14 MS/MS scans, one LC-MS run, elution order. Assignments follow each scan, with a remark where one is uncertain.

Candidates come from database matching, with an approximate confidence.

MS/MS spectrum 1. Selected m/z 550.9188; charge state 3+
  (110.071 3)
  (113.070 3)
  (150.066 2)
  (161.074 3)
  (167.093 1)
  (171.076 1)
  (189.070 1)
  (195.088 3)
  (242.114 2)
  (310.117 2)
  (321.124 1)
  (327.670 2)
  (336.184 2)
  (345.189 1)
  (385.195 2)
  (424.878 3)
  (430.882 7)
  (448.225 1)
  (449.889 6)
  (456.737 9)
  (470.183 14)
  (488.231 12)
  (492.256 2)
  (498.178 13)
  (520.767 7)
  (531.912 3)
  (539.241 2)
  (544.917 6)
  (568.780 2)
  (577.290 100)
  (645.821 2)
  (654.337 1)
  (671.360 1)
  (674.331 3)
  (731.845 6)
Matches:
#1 GMDGHP(+15.99)GAP(+15.99)GAP(+15.99)GRP(+15.99)GR: 75%
#2 another sequence or form: 25%
Explained peaks:
  (110.071 3) <immonium H>
  (113.070 3) <?>
  (150.066 2) <?>
  (161.074 3) <a2+>
  (167.093 1) <GH-CO internal>
  (171.076 1) <P(+15.99)G internal>
  (189.070 1) <b2+>
  (195.088 3) <GH internal>
  (242.114 2) <P(+15.99)GA internal>
  (310.117 2) <DGH internal>
  (321.124 1) <?>
  (327.670 2) <y6-NH3++>
  (336.184 2) <y6++>
  (345.189 1) <y3+>
  (385.195 2) <?>
  (424.878 3) <?>
  (430.882 7) <?>
  (448.225 1) <y9-NH3++>
  (449.889 6) <y14+++>
  (456.737 9) <y9++>
  (470.183 14) <a5+>
  (488.231 12) <y15+++>
  (492.256 2) <y10++>
  (498.178 13) <b5+>
  (520.767 7) <y11++>
  (531.912 3) <y16+++>
  (539.241 2) <?>
  (544.917 6) <precursor-H2O+++>
  (568.780 2) <y12-NH3++>
  (577.290 100) <y12++>
  (645.821 2) <y13++>
  (654.337 1) <y6-NH3+>
  (671.360 1) <y6+>
  (674.331 3) <y14++>
  (731.845 6) <y15++>

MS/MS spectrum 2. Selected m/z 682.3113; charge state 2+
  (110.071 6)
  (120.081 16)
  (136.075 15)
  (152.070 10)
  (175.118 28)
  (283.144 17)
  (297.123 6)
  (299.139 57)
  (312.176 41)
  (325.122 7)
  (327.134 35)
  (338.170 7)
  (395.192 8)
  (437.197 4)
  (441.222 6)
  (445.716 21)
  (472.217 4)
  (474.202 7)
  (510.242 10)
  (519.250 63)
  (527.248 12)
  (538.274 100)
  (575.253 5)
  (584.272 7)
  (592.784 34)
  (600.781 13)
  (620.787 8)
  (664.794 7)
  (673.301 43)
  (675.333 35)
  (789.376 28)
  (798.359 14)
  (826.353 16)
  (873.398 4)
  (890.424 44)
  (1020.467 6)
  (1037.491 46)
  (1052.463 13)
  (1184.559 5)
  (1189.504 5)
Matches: unknown

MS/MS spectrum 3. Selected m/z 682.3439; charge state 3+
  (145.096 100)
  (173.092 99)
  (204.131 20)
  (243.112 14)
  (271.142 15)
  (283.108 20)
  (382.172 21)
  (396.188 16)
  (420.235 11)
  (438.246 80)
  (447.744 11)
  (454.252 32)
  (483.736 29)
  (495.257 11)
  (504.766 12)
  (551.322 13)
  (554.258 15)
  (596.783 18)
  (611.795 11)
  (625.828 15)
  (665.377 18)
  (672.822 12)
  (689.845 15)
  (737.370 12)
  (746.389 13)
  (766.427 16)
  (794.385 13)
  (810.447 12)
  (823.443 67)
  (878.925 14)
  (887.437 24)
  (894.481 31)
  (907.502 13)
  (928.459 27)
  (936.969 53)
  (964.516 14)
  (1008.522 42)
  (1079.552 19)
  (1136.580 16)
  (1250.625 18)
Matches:
#1 TAVN(-17.03)GQLQNGANAGTNLPHGK: 50%
#2 TAVNGQ(-17.03)LQNGANAGTNLPHGK: 20%
#3 another sequence or form: 30%
Explained peaks under the best match:
  (145.096 100) <a2+>
  (173.092 99) <b2+>
  (204.131 20) <y2+>
  (243.112 14) <?>
  (271.142 15) <?>
  (283.108 20) <?>
  (382.172 21) <VN(-17.03)GQ internal>
  (396.188 16) <N(-17.03)GQL internal>
  (420.235 11) <y4-H2O+>
  (438.246 80) <y4+>
  (447.744 11) <y9++>
  (454.252 32) <?>
  (483.736 29) <?>
  (495.257 11) <?>
  (504.766 12) <y10++>
  (551.322 13) <?>
  (554.258 15) <b6+>
  (596.783 18) <?>
  (611.795 11) <?>
  (625.828 15) <?>
  (665.377 18) <y6+>
  (672.822 12) <?>
  (689.845 15) <y14++>
  (737.370 12) <?>
  (746.389 13) <y15++>
  (766.427 16) <y7+>
  (794.385 13) <?>
  (810.447 12) <?>
  (823.443 67) <y8+>
  (878.925 14) <y18-NH3++>
  (887.437 24) <y18++>
  (894.481 31) <y9+>
  (907.502 13) <?>
  (928.459 27) <y19-NH3++>
  (936.969 53) <y19++>
  (964.516 14) <?>
  (1008.522 42) <y10+>
  (1079.552 19) <y11+>
  (1136.580 16) <y12+>
  (1250.625 18) <y13+>

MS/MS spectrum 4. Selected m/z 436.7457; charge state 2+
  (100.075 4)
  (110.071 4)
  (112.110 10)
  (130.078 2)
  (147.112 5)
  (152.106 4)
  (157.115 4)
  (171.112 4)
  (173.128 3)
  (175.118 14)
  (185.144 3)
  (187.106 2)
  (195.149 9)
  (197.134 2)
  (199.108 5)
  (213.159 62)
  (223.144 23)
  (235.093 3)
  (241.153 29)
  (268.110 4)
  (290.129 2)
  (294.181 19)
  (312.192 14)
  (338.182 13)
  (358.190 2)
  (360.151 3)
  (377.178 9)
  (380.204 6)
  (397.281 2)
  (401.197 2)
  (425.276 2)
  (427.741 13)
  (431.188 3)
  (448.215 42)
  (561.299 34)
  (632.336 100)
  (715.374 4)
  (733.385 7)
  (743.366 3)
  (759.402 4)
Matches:
#1 (+26.02)-LTAIASDR: 85%
#2 another sequence or form: 15%
Explained peaks:
  (100.075 4) <?>
  (110.071 4) <?>
  (112.110 10) <a1+>
  (130.078 2) <?>
  (147.112 5) <?>
  (152.106 4) <?>
  (157.115 4) <?>
  (171.112 4) <?>
  (173.128 3) <?>
  (175.118 14) <y1+>
  (185.144 3) <?>
  (187.106 2) <?>
  (195.149 9) <?>
  (197.134 2) <?>
  (199.108 5) <?>
  (213.159 62) <a2+>
  (223.144 23) <b2-H2O+>
  (235.093 3) <?>
  (241.153 29) <b2+>
  (268.110 4) <?>
  (290.129 2) <?>
  (294.181 19) <b3-H2O+>
  (312.192 14) <b3+>
  (338.182 13) <?>
  (358.190 2) <y7-H2O++>
  (360.151 3) <y3-NH3+>
  (377.178 9) <y3+>
  (380.204 6) <?>
  (397.281 2) <a4+>
  (401.197 2) <?>
  (425.276 2) <b4+>
  (427.741 13) <precursor-H2O++>
  (431.188 3) <y4-NH3+>
  (448.215 42) <y4+>
  (561.299 34) <y5+>
  (632.336 100) <y6+>
  (715.374 4) <y7-H2O+>
  (733.385 7) <y7+>
  (743.366 3) <?>
  (759.402 4) <?>

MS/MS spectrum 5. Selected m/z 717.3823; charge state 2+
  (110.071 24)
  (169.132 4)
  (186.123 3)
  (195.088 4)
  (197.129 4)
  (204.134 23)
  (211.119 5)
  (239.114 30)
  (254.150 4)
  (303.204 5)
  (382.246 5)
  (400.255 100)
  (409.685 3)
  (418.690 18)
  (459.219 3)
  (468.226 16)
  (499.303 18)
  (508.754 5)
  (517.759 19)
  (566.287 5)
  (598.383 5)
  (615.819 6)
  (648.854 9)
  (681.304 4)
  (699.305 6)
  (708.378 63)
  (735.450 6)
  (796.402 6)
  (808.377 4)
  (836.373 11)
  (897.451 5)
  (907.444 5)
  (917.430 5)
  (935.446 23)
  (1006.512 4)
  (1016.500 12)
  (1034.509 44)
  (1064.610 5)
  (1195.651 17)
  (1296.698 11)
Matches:
#1 HTMESLHVVPVGK: 75%
#2 another sequence or form: 25%
Explained peaks:
  (110.071 24) <immonium H>
  (169.132 4) <VP-CO internal>
  (186.123 3) <y2-H2O+>
  (195.088 4) <?>
  (197.129 4) <VP internal>
  (204.134 23) <y2+>
  (211.119 5) <a2+>
  (239.114 30) <b2+>
  (254.150 4) <PVG internal>
  (303.204 5) <y3+>
  (382.246 5) <y4-H2O+>
  (400.255 100) <y4+>
  (409.685 3) <b7-H2O++>
  (418.690 18) <b7++>
  (459.219 3) <b8-H2O++>
  (468.226 16) <b8++>
  (499.303 18) <?>
  (508.754 5) <b9-H2O++>
  (517.759 19) <b9++>
  (566.287 5) <b10++>
  (598.383 5) <?>
  (615.819 6) <b11++>
  (648.854 9) <y12++>
  (681.304 4) <b6-H2O+>
  (699.305 6) <b6+>
  (708.378 63) <precursor-H2O++>
  (735.450 6) <y7+>
  (796.402 6) <?>
  (808.377 4) <a7+>
  (836.373 11) <b7+>
  (897.451 5) <?>
  (907.444 5) <a8+>
  (917.430 5) <b8-H2O+>
  (935.446 23) <b8+>
  (1006.512 4) <a9+>
  (1016.500 12) <b9-H2O+>
  (1034.509 44) <b9+>
  (1064.610 5) <y10+>
  (1195.651 17) <y11+>
  (1296.698 11) <y12+>

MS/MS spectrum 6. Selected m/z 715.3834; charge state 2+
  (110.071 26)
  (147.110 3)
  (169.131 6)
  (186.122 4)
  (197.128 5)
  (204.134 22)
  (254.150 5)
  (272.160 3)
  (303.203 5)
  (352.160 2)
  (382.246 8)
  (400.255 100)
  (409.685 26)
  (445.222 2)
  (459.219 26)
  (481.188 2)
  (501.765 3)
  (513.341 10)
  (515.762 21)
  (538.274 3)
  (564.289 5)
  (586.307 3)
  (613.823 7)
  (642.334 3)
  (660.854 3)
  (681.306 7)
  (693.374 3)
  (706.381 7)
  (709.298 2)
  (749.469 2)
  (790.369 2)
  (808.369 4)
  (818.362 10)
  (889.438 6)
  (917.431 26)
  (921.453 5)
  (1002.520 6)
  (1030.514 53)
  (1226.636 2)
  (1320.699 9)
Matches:
#1 HT(-18.01)MESLHVIPVGK: 55%
#2 HTME(-18.01)SLHVIPVGK: 15%
#3 HTMES(-18.01)LHVIPVGK: 5%
#4 another sequence or form: 25%
Explained peaks under the best match:
  (110.071 26) <immonium H>
  (147.110 3) <?>
  (169.131 6) <?>
  (186.122 4) <y2-H2O+>
  (197.128 5) <PV internal>
  (204.134 22) <y2+>
  (254.150 5) <PVG internal>
  (272.160 3) <?>
  (303.203 5) <y3+>
  (352.160 2) <?>
  (382.246 8) <y4-H2O+>
  (400.255 100) <y4+>
  (409.685 26) <b7++>
  (445.222 2) <?>
  (459.219 26) <b8++>
  (481.188 2) <b4+>
  (501.765 3) <?>
  (513.341 10) <y5+>
  (515.762 21) <b9++>
  (538.274 3) <?>
  (564.289 5) <b10++>
  (586.307 3) <?>
  (613.823 7) <b11++>
  (642.334 3) <b12++>
  (660.854 3) <?>
  (681.306 7) <b6+>
  (693.374 3) <?>
  (706.381 7) <precursor-H2O++>
  (709.298 2) <?>
  (749.469 2) <y7+>
  (790.369 2) <a7+>
  (808.369 4) <?>
  (818.362 10) <b7+>
  (889.438 6) <a8+>
  (917.431 26) <b8+>
  (921.453 5) <?>
  (1002.520 6) <a9+>
  (1030.514 53) <b9+>
  (1226.636 2) <b11+>
  (1320.699 9) <?>

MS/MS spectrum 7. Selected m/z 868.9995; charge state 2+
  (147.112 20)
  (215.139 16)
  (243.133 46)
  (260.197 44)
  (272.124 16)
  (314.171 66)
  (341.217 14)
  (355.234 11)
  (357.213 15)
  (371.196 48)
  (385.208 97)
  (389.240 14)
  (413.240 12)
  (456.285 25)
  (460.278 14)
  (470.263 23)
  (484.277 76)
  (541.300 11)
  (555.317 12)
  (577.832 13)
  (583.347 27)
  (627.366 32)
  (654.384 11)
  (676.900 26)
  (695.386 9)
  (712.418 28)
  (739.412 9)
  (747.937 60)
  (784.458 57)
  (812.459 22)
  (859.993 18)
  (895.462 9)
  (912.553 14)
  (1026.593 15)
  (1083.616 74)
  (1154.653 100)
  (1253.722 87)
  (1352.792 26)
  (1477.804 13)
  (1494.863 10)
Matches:
#1 IQ(+0.98)AAVVAGNKPNLAELK: 99%
Explained peaks:
  (147.112 20) <y1+>
  (215.139 16) <a2+>
  (243.133 46) <b2+>
  (260.197 44) <y2+>
  (272.124 16) <Q(+0.98)AA internal>
  (314.171 66) <b3+>
  (341.217 14) <AAVV internal>
  (355.234 11) <?>
  (357.213 15) <a4+>
  (371.196 48) <Q(+0.98)AAV internal>
  (385.208 97) <b4+>
  (389.240 14) <y3+>
  (413.240 12) <?>
  (456.285 25) <a5+>
  (460.278 14) <y4+>
  (470.263 23) <?>
  (484.277 76) <b5+>
  (541.300 11) <?>
  (555.317 12) <?>
  (577.832 13) <y11++>
  (583.347 27) <b6+>
  (627.366 32) <y12++>
  (654.384 11) <b7+>
  (676.900 26) <y13++>
  (695.386 9) <?>
  (712.418 28) <y14++>
  (739.412 9) <b15++>
  (747.937 60) <y15++>
  (784.458 57) <y7+>
  (812.459 22) <y16++>
  (859.993 18) <precursor-H2O++>
  (895.462 9) <?>
  (912.553 14) <y8+>
  (1026.593 15) <y9+>
  (1083.616 74) <y10+>
  (1154.653 100) <y11+>
  (1253.722 87) <y12+>
  (1352.792 26) <y13+>
  (1477.804 13) <b15+>
  (1494.863 10) <y15+>

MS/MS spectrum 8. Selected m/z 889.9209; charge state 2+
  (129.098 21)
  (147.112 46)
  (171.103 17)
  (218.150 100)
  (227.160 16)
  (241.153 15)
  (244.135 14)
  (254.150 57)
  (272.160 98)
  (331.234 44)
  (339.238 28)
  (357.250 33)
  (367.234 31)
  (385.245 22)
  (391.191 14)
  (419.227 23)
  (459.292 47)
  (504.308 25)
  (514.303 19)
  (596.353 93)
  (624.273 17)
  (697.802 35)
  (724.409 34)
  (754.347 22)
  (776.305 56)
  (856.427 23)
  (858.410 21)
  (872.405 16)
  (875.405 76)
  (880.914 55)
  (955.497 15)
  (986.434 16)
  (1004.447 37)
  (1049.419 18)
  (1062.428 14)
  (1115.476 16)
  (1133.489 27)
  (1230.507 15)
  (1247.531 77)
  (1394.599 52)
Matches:
#1 LGTLFNEEC(+47.98)QHQLAK: 90%
Explained peaks:
  (129.098 21) <?>
  (147.112 46) <y1+>
  (171.103 17) <?>
  (218.150 100) <y2+>
  (227.160 16) <?>
  (241.153 15) <?>
  (244.135 14) <?>
  (254.150 57) <b3-H2O+>
  (272.160 98) <b3+>
  (331.234 44) <y3+>
  (339.238 28) <?>
  (357.250 33) <a4+>
  (367.234 31) <b4-H2O+>
  (385.245 22) <b4+>
  (391.191 14) <?>
  (419.227 23) <GTLF internal>
  (459.292 47) <y4+>
  (504.308 25) <?>
  (514.303 19) <b5-H2O+>
  (596.353 93) <y5+>
  (624.273 17) <y10++>
  (697.802 35) <y11++>
  (724.409 34) <y6+>
  (754.347 22) <y12++>
  (776.305 56) <?>
  (856.427 23) <?>
  (858.410 21) <?>
  (872.405 16) <?>
  (875.405 76) <y7+>
  (880.914 55) <precursor-H2O++>
  (955.497 15) <?>
  (986.434 16) <y8-H2O+>
  (1004.447 37) <y8+>
  (1049.419 18) <?>
  (1062.428 14) <?>
  (1115.476 16) <y9-H2O+>
  (1133.489 27) <y9+>
  (1230.507 15) <y10-NH3+>
  (1247.531 77) <y10+>
  (1394.599 52) <y11+>

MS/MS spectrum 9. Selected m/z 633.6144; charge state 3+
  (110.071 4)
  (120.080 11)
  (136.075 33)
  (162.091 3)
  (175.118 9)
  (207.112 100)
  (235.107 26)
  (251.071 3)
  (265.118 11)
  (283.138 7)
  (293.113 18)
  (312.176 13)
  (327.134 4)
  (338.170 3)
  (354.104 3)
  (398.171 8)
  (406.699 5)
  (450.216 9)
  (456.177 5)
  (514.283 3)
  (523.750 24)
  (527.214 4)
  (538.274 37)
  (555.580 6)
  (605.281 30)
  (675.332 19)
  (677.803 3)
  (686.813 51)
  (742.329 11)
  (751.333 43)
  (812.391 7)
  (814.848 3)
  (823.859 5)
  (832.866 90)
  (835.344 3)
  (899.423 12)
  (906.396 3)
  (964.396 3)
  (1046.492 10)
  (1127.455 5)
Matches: unknown

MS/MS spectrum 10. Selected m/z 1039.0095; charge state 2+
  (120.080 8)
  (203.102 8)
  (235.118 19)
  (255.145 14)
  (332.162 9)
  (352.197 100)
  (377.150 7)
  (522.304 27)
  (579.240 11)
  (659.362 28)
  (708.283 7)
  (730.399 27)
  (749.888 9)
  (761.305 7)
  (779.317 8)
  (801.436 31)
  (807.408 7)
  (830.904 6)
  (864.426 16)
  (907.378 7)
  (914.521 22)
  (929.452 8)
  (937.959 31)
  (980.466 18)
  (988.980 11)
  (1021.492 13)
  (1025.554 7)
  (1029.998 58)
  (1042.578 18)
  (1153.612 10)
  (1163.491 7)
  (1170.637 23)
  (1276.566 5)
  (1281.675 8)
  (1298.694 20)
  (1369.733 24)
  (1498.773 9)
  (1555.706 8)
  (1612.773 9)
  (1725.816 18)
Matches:
#1 TTFNDEAQQQLAAHGLPHV: 99%
Explained peaks:
  (120.080 8) <immonium F>
  (203.102 8) <b2+>
  (235.118 19) <PH internal>
  (255.145 14) <y2+>
  (332.162 9) <b3-H2O+>
  (352.197 100) <y3+>
  (377.150 7) <?>
  (522.304 27) <y5+>
  (579.240 11) <b5+>
  (659.362 28) <y6+>
  (708.283 7) <b6+>
  (730.399 27) <y7+>
  (749.888 9) <y14++>
  (761.305 7) <b7-H2O+>
  (779.317 8) <b7+>
  (801.436 31) <y8+>
  (807.408 7) <y15++>
  (830.904 6) <?>
  (864.426 16) <y16++>
  (907.378 7) <b8+>
  (914.521 22) <y9+>
  (929.452 8) <y17-NH3++>
  (937.959 31) <y17++>
  (980.466 18) <b18++>
  (988.980 11) <?>
  (1021.492 13) <?>
  (1025.554 7) <y10-NH3+>
  (1029.998 58) <precursor-H2O++>
  (1042.578 18) <y10+>
  (1153.612 10) <y11-NH3+>
  (1163.491 7) <b10+>
  (1170.637 23) <y11+>
  (1276.566 5) <?>
  (1281.675 8) <y12-NH3+>
  (1298.694 20) <y12+>
  (1369.733 24) <y13+>
  (1498.773 9) <y14+>
  (1555.706 8) <b14+>
  (1612.773 9) <?>
  (1725.816 18) <b16+>

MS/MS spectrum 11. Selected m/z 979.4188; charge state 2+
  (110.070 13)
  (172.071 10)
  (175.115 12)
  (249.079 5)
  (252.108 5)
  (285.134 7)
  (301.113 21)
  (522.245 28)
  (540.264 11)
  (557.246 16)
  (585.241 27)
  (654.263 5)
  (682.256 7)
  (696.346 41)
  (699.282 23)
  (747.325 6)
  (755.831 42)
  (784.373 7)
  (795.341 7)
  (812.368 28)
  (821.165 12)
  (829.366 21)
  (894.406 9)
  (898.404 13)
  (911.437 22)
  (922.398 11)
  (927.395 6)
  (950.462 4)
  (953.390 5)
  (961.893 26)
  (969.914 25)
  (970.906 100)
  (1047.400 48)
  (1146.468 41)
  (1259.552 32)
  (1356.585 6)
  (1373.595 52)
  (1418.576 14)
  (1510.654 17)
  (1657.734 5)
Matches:
#1 NGEFHNLVC(+45.99)SDGVW(+15.99)YR: 75%
#2 another sequence or form: 25%
Explained peaks:
  (110.070 13) <immonium H>
  (172.071 10) <b2+>
  (175.115 12) <?>
  (249.079 5) <?>
  (252.108 5) <HN internal>
  (285.134 7) <FH internal>
  (301.113 21) <b3+>
  (522.245 28) <y3-H2O+>
  (540.264 11) <?>
  (557.246 16) <a5+>
  (585.241 27) <b5+>
  (654.263 5) <?>
  (682.256 7) <b6-NH3+>
  (696.346 41) <y5+>
  (699.282 23) <b6+>
  (747.325 6) <y12-NH3++>
  (755.831 42) <y12++>
  (784.373 7) <a7+>
  (795.341 7) <b7-NH3+>
  (812.368 28) <b7+>
  (821.165 12) <?>
  (829.366 21) <y13++>
  (894.406 9) <b8-NH3+>
  (898.404 13) <y7+>
  (911.437 22) <b8+>
  (922.398 11) <y15++>
  (927.395 6) <?>
  (950.462 4) <?>
  (953.390 5) <?>
  (961.893 26) <?>
  (969.914 25) <?>
  (970.906 100) <precursor-NH3++>
  (1047.400 48) <y8+>
  (1146.468 41) <y9+>
  (1259.552 32) <y10+>
  (1356.585 6) <?>
  (1373.595 52) <y11+>
  (1418.576 14) <b13+>
  (1510.654 17) <y12+>
  (1657.734 5) <y13+>

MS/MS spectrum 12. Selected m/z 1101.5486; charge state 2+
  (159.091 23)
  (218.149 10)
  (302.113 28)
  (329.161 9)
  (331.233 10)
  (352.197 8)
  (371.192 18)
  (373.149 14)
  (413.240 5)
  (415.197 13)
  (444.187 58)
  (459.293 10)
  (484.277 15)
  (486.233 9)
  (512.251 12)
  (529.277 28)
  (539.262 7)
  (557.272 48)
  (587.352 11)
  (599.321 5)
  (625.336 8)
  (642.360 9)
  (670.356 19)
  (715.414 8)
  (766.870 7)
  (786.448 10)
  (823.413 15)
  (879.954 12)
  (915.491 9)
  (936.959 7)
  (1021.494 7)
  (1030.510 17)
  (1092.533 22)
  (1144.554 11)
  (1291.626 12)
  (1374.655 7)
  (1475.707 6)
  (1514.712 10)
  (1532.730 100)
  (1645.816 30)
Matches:
#1 AAWDLLGTT(-18.01)FNDEAQQQLAK: 80%
#2 AAWDLLGT(-18.01)TFNDEAQQQLAK: 10%
Explained peaks under the best match:
  (159.091 23) <immonium W>
  (218.149 10) <y2+>
  (302.113 28) <WD internal>
  (329.161 9) <b3+>
  (331.233 10) <y3+>
  (352.197 8) <?>
  (371.192 18) <?>
  (373.149 14) <AWD internal>
  (413.240 5) <?>
  (415.197 13) <WDL internal>
  (444.187 58) <b4+>
  (459.293 10) <y4+>
  (484.277 15) <?>
  (486.233 9) <AWDL internal>
  (512.251 12) <?>
  (529.277 28) <a5+>
  (539.262 7) <b5-H2O+>
  (557.272 48) <b5+>
  (587.352 11) <y5+>
  (599.321 5) <?>
  (625.336 8) <?>
  (642.360 9) <a6+>
  (670.356 19) <b6+>
  (715.414 8) <y6+>
  (766.870 7) <y14++>
  (786.448 10) <y7+>
  (823.413 15) <y15++>
  (879.954 12) <y16++>
  (915.491 9) <y8+>
  (936.959 7) <?>
  (1021.494 7) <y18-H2O++>
  (1030.510 17) <y9+>
  (1092.533 22) <precursor-H2O++>
  (1144.554 11) <y10+>
  (1291.626 12) <y11+>
  (1374.655 7) <y12+>
  (1475.707 6) <y13+>
  (1514.712 10) <y14-H2O+>
  (1532.730 100) <y14+>
  (1645.816 30) <y15+>

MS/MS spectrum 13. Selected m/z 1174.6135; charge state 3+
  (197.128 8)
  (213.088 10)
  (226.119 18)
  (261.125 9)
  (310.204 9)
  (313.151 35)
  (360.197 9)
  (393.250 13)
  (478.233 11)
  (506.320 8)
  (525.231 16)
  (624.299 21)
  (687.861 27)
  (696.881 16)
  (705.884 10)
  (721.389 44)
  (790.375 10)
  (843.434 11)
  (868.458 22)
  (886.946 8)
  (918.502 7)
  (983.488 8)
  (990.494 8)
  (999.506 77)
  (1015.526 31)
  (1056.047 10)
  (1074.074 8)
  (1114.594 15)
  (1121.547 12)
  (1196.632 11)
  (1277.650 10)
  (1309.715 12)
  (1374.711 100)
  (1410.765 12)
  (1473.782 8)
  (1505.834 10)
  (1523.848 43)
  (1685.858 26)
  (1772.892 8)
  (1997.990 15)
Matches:
#1 ADKYPTNPLPVITLPQSPDVPYVFFPVQSYK isolated at M+1: 99%
Explained peaks:
  (197.128 8) <PV internal>
  (213.088 10) <PD internal>
  (226.119 18) <PQ internal>
  (261.125 9) <YP internal>
  (310.204 9) <?>
  (313.151 35) <PTN internal>
  (360.197 9) <?>
  (393.250 13) <?>
  (478.233 11) <b4+>
  (506.320 8) <?>
  (525.231 16) <PQSPD internal>
  (624.299 21) <PQSPDV internal>
  (687.861 27) <y11++>
  (696.881 16) <b13-H2O++>
  (705.884 10) <b13++>
  (721.389 44) <y6+>
  (790.375 10) <b7+>
  (843.434 11) <y14++>
  (868.458 22) <y7+>
  (886.946 8) <y15++>
  (918.502 7) <b17++>
  (983.488 8) <b9-NH3+>
  (990.494 8) <y17-H2O++>
  (999.506 77) <y17++>
  (1015.526 31) <y8+>
  (1056.047 10) <y18++>
  (1074.074 8) <b20++>
  (1114.594 15) <y9+>
  (1121.547 12) <?>
  (1196.632 11) <b11+>
  (1277.650 10) <y10+>
  (1309.715 12) <b12+>
  (1374.711 100) <y11+>
  (1410.765 12) <b13+>
  (1473.782 8) <y12+>
  (1505.834 10) <b14-H2O+>
  (1523.848 43) <b14+>
  (1685.858 26) <y14+>
  (1772.892 8) <y15+>
  (1997.990 15) <y17+>

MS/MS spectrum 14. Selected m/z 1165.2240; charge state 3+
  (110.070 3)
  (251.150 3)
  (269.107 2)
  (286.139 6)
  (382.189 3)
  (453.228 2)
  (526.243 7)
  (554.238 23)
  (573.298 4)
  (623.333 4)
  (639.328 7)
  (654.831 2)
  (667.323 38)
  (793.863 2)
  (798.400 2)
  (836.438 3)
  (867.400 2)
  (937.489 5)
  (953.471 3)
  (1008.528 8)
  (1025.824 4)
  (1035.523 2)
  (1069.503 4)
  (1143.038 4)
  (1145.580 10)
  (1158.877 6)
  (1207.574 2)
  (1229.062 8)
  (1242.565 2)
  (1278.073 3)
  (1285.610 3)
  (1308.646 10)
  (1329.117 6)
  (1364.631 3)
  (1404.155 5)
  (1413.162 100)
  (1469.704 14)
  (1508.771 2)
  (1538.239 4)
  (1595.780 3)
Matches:
#1 DAVMHLPASIGDYTDFYSSIYHATNVGIMFR isolated at M+2: 99%
Explained peaks:
  (110.070 3) <immonium H>
  (251.150 3) <HL internal>
  (269.107 2) <MH internal>
  (286.139 6) <b3+>
  (382.189 3) <MHL internal>
  (453.228 2) <y3+>
  (526.243 7) <a5+>
  (554.238 23) <b5+>
  (573.298 4) <y10++>
  (623.333 4) <y5+>
  (639.328 7) <a6+>
  (654.831 2) <y11++>
  (667.323 38) <b6+>
  (793.863 2) <b15++>
  (798.400 2) <y14++>
  (836.438 3) <y7+>
  (867.400 2) <b16++>
  (937.489 5) <y8+>
  (953.471 3) <y16++>
  (1008.528 8) <y9+>
  (1025.824 4) <?>
  (1035.523 2) <b10+>
  (1069.503 4) <y28+++>
  (1143.038 4) <y19++>
  (1145.580 10) <y10+>
  (1158.877 6) <precursor-NH3+++>
  (1207.574 2) <b12+>
  (1229.062 8) <y21++>
  (1242.565 2) <b22++>
  (1278.073 3) <b23++>
  (1285.610 3) <y22++>
  (1308.646 10) <y11+>
  (1329.117 6) <y23++>
  (1364.631 3) <y24++>
  (1404.155 5) <y25-H2O++>
  (1413.162 100) <y25++>
  (1469.704 14) <y26++>
  (1508.771 2) <y13+>
  (1538.239 4) <y27++>
  (1595.780 3) <y14+>

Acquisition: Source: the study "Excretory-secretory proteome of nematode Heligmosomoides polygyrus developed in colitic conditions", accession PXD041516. The material is from Heligmosomoides polygyrus bakeri. The enzyme used for digestion was trypsin. Mass spectrometer used: LTQ Orbitrap Elite.